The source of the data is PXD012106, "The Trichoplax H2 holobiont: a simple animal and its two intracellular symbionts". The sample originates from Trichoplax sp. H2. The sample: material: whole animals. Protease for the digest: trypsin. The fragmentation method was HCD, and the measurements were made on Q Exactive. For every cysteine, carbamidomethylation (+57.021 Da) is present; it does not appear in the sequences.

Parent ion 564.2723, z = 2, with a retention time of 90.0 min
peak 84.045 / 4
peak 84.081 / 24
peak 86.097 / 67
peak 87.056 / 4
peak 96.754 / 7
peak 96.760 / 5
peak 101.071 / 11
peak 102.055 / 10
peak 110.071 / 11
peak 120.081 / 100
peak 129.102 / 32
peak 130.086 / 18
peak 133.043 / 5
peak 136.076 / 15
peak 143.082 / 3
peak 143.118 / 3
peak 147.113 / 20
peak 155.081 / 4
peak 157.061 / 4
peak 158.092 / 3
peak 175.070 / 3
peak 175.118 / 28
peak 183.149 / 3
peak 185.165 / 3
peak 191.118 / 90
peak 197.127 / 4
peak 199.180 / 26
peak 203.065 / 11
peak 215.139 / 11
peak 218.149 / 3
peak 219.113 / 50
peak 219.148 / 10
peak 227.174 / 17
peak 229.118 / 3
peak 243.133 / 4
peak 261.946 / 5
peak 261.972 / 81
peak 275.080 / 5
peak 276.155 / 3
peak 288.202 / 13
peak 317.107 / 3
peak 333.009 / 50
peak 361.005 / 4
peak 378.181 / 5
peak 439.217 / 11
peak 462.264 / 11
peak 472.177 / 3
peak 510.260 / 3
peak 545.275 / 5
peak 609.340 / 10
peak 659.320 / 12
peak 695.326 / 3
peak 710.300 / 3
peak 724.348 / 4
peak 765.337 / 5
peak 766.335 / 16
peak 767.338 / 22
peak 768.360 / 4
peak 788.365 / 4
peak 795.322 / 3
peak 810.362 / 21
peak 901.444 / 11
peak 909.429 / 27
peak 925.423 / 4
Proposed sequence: AFVDNAAYEK [99%]
Mods: none; Elemental formula: C51H74N12O17; Mass error: +0.5 ppm; Explained intensity: 45%; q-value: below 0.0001; Order not fixed by the main ion series: A1-F2, D4-A6
Identified fragments:
mz,ion
84.045,imm. E-H2O
84.081,imm. K-NH3
87.056,imm. N
102.055,imm. E
120.081,imm. F
129.102,y(1)-H2O
130.086,y(1)-NH3
136.076,imm. Y
147.113,y(1)
191.118,a(2)
219.113,b(2)
276.155,y(2)
439.217,y(3)
510.260,y(4)
810.362,y(7)
909.429,y(8)